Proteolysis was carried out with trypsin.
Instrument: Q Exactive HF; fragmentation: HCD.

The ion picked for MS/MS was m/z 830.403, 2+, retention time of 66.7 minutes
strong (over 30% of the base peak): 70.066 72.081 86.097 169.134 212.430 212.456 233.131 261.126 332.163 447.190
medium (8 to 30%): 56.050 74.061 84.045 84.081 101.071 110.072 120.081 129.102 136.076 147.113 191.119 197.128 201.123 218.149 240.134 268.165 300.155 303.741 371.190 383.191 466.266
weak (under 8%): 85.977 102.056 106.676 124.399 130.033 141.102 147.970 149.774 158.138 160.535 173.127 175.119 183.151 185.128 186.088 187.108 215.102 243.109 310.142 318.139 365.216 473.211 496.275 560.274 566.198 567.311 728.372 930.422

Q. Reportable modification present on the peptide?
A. Yes. What should be reported: oxidation on M1.

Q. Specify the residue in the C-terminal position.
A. K, that is, lysine.

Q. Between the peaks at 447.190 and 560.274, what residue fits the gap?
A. The spacing of 113.084 matches leucine or isoleucine (L/I), whose residue mass is 113.084.

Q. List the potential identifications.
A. M[+15.9949]LADLAVSDFDTFAK
Match confidence: 99%

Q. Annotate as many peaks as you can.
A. 147.11 y(1) +K | 218.15 y(2) +A | 365.22 y(3) +F | 466.27 y(4) +T | 930.42 y(8) | 261.13 b(2) +M[+15.9949]L | 332.16 b(3) +A | 447.19 b(4) +D | 560.27 b(5) +L | 129.10 y(1)-H2O | 201.12 y(2)-NH3 | 197.13 b(2)-CH4SO | 268.17 b(3)-CH4SO | 383.19 b(4)-CH4SO | 496.28 b(5)-CH4SO | 567.31 b(6)-CH4SO | 233.13 a(2) | 185.13 int. LA | 187.11 int. VS | 300.16 int. LAD | 371.19 int. ADLA | 72.08 Imm-V | 74.06 Imm-T | 84.08 Imm-K-NH3 | 86.10 Imm-L/I | 120.08 Imm-F

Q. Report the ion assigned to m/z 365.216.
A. The peak at m/z 365.216 comes from y(3), that is, the last 3 residues (FAK), charge 1+.

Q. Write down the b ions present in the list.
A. b2, b3, b4 and b5.

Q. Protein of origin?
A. Large ribosomal subunit protein bL20 (rplT, A0A3F3H048), residues 93 to 107.